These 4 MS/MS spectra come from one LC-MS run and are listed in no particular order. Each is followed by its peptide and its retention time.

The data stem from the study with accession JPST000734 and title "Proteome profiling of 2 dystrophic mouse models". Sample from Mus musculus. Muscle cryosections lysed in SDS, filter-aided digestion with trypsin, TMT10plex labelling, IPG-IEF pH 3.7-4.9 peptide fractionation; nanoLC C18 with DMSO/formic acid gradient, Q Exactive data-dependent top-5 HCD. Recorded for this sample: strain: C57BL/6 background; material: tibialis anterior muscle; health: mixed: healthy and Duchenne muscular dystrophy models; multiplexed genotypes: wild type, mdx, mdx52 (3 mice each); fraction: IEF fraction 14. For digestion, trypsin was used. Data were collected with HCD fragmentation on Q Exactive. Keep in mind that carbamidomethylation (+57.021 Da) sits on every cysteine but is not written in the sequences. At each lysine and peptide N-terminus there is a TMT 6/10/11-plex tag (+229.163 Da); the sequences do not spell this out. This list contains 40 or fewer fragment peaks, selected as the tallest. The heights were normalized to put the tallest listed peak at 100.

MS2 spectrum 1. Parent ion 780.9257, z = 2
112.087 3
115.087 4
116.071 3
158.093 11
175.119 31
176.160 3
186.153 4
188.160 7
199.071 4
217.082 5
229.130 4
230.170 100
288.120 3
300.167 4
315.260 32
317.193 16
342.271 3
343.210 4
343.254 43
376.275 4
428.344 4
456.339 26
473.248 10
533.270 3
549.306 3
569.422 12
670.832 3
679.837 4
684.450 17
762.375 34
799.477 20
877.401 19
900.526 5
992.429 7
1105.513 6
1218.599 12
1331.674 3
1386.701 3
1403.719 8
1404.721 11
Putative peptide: ILLDDTQSEAAR
Confidence in the match: 99%
Interpreted peaks: 112.087 imm. R-NH3, 158.093 y1-NH3+, 175.119 y1+, 199.071 int(DT-H2O), 217.082 int(DT), 229.130 y2-NH3+, 230.170 tag ion, 288.120 int(SEA), 300.167 y3-NH3+, 315.260 a1+, 317.193 y3+, 343.254 b1+, 428.344 a2+, 456.339 b2+, 533.270 y5+, 569.422 b3+, 684.450 b4+, 762.375 y7+, 799.477 b5+, 877.401 y8+, 900.526 b6+, 992.429 y9+, 1105.513 y10+, 1218.599 y11+
RT: 42.9 min

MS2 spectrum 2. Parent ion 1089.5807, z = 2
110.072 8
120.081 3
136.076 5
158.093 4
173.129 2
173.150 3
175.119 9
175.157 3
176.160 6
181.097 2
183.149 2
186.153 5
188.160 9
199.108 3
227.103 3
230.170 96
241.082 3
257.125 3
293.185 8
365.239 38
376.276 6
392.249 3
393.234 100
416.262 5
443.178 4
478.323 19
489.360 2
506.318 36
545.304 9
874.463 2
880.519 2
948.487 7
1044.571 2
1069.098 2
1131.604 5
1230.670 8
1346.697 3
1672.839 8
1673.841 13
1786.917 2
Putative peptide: YIPTEDVSGLSLEEQLR
Confidence in the match: 99%
Interpreted peaks: 136.076 imm. Y, 158.093 y1-NH3+, 175.119 y1+, 181.097 int(PT-H2O), 199.108 int(PT), 230.170 tag ion, 365.239 a1+, 393.234 b1+, 416.262 y3+, 443.178 int(PTED), 478.323 a2+, 506.318 b2+, 545.304 y4+, 874.463 y7+, 948.487 b6+, 1044.571 y9+, 1131.604 y10+, 1230.670 y11+, 1672.839 y15+, 1673.841 y15+ M+1
RT: 55.3 min

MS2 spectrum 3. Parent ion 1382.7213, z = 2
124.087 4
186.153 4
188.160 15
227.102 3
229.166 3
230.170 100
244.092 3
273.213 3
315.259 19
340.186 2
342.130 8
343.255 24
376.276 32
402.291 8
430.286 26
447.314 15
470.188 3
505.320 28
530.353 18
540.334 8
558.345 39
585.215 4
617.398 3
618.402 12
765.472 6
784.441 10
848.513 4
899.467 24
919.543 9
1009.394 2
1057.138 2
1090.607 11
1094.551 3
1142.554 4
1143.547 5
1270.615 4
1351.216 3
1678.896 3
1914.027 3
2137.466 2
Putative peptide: LSQPEDQDQINIGNAM[Oxidation]FIEK
Confidence in the match: 99%
Interpreted peaks: 227.102 int(PE), 230.170 tag ion, 244.092 int(DQ), 315.259 a1+, 342.130 int(PED), 343.255 b1+, 376.276 y1+, 402.291 a2+, 430.286 b2+, 470.188 int(QPED), 505.320 y2+, 530.353 a3+, 540.334 b3-H2O+, 558.345 b3+, 585.215 int(PEDQD), 618.402 y3+, 765.472 y4+, 784.441 b5+, 848.513 y5-CH4SO+, 899.467 b6+, 919.543 y6-CH4SO+, 1090.607 y8-CH4SO+, 1142.554 b8+, 1270.615 b9+
RT: 52.5 min

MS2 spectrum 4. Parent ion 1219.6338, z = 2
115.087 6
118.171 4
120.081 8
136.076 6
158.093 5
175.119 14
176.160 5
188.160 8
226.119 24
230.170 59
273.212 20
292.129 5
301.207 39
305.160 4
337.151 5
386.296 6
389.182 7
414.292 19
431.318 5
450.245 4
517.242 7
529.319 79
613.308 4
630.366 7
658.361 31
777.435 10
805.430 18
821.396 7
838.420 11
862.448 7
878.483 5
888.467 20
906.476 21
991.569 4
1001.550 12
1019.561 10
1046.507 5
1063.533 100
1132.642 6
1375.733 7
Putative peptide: ALDEFTIIQDPQPQYQFR
Confidence in the match: 99%
Interpreted peaks: 120.081 imm. F, 136.076 imm. Y, 158.093 y1-NH3+, 175.119 y1+, 226.119 int(PQ), 230.170 tag ion, 273.212 a1+, 292.129 int(QY), 301.207 b1+, 305.160 y2-NH3+, 386.296 a2+, 389.182 int(PQY), 414.292 b2+, 450.245 y3+, 517.242 int(QPQY), 529.319 b3+, 613.308 y4+, 630.366 a4+, 658.361 b4+, 777.435 a5+, 805.430 b5+, 821.396 y6-NH3+, 838.420 y6+, 878.483 a6+, 888.467 b6-H2O+, 906.476 b6+, 991.569 a7+, 1001.550 b7-H2O+, 1019.561 b7+, 1046.507 y8-NH3+, 1063.533 y8+, 1132.642 b8+, 1375.733 b10+
RT: 56.7 min